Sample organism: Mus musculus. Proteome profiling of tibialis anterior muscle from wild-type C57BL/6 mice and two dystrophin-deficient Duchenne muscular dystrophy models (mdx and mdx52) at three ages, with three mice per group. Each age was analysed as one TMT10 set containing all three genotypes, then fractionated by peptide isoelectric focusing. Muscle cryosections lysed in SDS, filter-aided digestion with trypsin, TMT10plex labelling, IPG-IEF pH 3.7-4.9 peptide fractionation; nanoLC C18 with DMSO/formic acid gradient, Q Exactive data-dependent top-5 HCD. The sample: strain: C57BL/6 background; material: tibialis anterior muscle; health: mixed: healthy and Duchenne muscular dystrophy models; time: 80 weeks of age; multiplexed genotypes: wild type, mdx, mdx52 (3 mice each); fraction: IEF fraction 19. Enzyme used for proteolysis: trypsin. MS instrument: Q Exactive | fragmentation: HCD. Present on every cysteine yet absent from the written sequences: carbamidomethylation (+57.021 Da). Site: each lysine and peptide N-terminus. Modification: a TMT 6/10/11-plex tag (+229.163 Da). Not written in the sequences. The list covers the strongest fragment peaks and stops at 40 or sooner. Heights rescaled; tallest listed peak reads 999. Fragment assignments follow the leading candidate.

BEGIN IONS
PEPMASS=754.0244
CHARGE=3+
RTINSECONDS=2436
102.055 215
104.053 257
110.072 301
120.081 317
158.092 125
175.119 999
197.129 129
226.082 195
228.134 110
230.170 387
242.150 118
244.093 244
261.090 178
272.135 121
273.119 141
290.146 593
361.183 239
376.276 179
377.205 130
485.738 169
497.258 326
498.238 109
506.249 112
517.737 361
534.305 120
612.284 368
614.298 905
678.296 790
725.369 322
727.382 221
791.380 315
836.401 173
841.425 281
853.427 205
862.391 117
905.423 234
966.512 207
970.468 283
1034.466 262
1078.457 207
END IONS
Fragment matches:
ion	m/z
y1 +R	175.12
y2 +N[Deamidated]	290.15
y3 +A	361.18
y4 +H	498.24
y5 +N	612.28
y6 +L	725.37
y7 +Q	853.43
y8 +I	966.51
b1 +M[Oxidation]	377.21
b2 +E	506.25
b4 +GD	678.30
b5 +L	791.38
b6 +N	905.42
b7 +E	1034.47
y1-17	158.09
y2-18	272.14
y2-17	273.12
y7-17	836.40
b4-64	614.30
b5-64	727.38
b6-64	841.43
b7-64	970.47
int(NE-18)	226.08
int(LN)	228.13
int(IQ)	242.15
int(NE)	244.09
int(EM)	261.09
imm E	102.06
imm M	104.05
imm H	110.07
whole tag	230.17
Possible sequences: {"M[Oxidation]EGDLNEMEIQLNHAN[Deamidated]R": "98%"}
PTMs: oxidation on M1 and deamidation on N16 | Elemental formula: C89[13C]4H151N26[15N]O34S2 | Mass error: +2.3 ppm | Bonds covered: 14 of 16 | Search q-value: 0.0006